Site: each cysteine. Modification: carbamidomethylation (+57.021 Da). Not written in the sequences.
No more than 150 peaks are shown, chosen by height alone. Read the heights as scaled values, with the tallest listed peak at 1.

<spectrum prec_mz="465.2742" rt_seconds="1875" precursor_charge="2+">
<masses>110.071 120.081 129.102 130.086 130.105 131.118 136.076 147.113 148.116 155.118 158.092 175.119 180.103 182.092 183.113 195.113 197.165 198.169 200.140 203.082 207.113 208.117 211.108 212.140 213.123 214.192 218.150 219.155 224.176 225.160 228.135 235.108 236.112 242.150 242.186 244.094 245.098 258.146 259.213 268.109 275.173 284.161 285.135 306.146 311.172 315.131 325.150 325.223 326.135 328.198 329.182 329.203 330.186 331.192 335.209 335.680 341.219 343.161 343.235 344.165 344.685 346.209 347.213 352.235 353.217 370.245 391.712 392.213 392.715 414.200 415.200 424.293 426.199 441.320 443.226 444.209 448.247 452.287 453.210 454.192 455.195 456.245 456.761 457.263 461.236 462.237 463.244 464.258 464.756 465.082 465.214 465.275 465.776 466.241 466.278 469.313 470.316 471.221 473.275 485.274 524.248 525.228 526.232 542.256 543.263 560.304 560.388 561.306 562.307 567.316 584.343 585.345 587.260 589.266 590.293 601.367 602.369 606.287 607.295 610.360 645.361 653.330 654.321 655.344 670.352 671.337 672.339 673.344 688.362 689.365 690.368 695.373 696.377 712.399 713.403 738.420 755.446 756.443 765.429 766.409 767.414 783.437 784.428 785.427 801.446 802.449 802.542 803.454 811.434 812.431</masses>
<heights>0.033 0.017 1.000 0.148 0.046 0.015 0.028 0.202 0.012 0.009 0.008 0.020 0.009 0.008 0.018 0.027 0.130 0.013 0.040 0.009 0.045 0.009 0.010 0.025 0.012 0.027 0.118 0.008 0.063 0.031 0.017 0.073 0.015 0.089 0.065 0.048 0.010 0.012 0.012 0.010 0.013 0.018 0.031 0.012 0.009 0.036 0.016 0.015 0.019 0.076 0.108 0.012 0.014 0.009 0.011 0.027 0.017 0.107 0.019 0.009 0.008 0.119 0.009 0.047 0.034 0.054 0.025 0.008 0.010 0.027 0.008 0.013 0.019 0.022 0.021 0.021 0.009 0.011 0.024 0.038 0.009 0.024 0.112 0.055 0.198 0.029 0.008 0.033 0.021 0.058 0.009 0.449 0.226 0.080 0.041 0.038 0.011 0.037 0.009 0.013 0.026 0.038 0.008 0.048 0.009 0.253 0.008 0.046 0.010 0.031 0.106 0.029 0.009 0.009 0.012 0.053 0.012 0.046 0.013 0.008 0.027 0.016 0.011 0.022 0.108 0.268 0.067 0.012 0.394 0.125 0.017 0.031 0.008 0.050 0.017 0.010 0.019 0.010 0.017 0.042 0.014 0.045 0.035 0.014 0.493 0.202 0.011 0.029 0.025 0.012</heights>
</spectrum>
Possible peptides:
* KLQVDQAK	confident
PTMs: none
Elemental formula: C40H72N12O13
Intensity explained: 81%
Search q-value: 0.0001
Taxon: Dehalobacter restrictus
Neutral mass: 928.534 Da
Order not fixed by the main ion series: none
Annotation: y1-H2O+ 129.102, y1-NH3+ 130.086, y1-H2O+ 13C 130.105, y1+ 147.113, y1+ 13C 148.116, y2-H2O+ 200.140, a2+ 214.192, y2+ 218.150, y2+ 13C 219.155, b2-H2O+ 224.176, b2-NH3+ 225.160, int QV 228.135, int LQ 242.150, b2+ 242.186, int DQ 244.094, int DQ 13C 245.098, b5-NH3++ 284.161, int DQA 315.131, y3-H2O+ 328.198, y3-NH3+ 329.182, y3-H2O+ 13C 329.203, y3-NH3+ 13C 330.186, y6-H2O++ 335.680, int LQV 341.219, int QVD 343.161, int QVD 13C 344.165, y6++ 344.685, y3+ 346.209, y3+ 13C 347.213, b3-H2O+ 352.235, b3-NH3+ 353.217, b3+ 370.245, int VDQA 414.200, int VDQA 13C 415.200, a4+ 441.320, y4-H2O+ 443.226, y4-NH3+ 444.209, b4-NH3+ 452.287, int LQVD 456.245, precursor-NH3++ 456.761, precursor-NH3++ 13C 457.263, y4+ 461.236, y4+ 13C 462.237, y4+ 13C2 463.244, precursor++ 465.275, precursor++ 13C 465.776, precursor++ 13C2 466.278, b4+ 469.313, b4+ 13C 470.316, int QVDQ 471.221, y5+ 560.304, y5+ 13C 561.306, y5+ 13C2 562.307, b5-NH3+ 567.316, b5+ 584.343, b5+ 13C 585.345, y6-H2O+ 670.352, y6-NH3+ 671.337, y6-NH3+ 13C 672.339, y6-NH3+ 13C2 673.344, y6+ 688.362, y6+ 13C 689.365, y6+ 13C2 690.368, b6-NH3+ 695.373, b6-NH3+ 13C 696.377, b6+ 712.399, b6+ 13C 713.403, a7+ 755.446, a7+ 13C 756.443, b7-H2O+ 765.429, b7-NH3+ 766.409, b7-NH3+ 13C 767.414, b7+ 783.437, y7-NH3+ 784.428, y7-NH3+ 13C 785.427, y7+ 801.446, y7+ 13C 802.449, y7+ 13C2 803.454

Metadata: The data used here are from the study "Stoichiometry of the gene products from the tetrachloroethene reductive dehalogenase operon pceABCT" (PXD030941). Taxonomy: Dehalobacter restrictus. For digestion, trypsin was used. For these measurements the instrument was Orbitrap Exploris 480 and fragmentation was done by HCD.